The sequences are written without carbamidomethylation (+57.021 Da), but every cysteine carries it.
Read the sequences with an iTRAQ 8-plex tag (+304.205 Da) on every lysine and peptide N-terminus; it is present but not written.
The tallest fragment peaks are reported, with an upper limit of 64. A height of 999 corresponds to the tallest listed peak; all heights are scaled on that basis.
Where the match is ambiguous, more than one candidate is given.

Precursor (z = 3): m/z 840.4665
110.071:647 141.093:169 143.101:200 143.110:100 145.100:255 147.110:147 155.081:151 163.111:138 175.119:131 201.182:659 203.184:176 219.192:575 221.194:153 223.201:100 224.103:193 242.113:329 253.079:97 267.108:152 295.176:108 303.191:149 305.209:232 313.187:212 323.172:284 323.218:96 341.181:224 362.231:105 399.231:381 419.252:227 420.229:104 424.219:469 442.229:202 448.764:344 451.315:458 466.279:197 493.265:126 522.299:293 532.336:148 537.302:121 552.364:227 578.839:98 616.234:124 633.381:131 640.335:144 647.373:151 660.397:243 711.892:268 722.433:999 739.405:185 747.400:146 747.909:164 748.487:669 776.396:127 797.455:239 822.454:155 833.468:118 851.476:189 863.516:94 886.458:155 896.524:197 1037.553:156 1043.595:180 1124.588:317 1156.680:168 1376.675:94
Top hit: NIQHVFIHEAYDPVTK (very high, 99%)
Modifications: only the fixed ones
Elemental formula: C102[13C]14H179N29[15N]2O31
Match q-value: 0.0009
Protein: Ovochymase-2 protein (C7M84_019889, A0A423SDJ5)
Protein's organism: Penaeus vannamei
Measured neutral mass: 2518.378 Da
Fragment ions: 748.487 is y4; 110.071 is imm(H); 451.315 is y1; 399.231 is b4++; 448.764 is b5++; 522.299 is b6++; 711.892 is b9++; 660.397 is b3; 797.455 is b4; 552.364 is y2; 419.252 is b1; 896.524 is b5; 1043.595 is b6; 1156.680 is b7; 886.458 is b12++; 647.373 is b8++; 532.336 is b2; 747.400 is b10++; 578.839 is b7++; 863.516 is y5

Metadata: The biological material was derived from Penaeus vannamei. Conditions of this sample: material: hepatopancreas; treatment: white spot syndrome virus infection; time: 12 h post infection. The protein sample was treated with trypsin for digestion. The spectra were recorded on Q Exactive HF.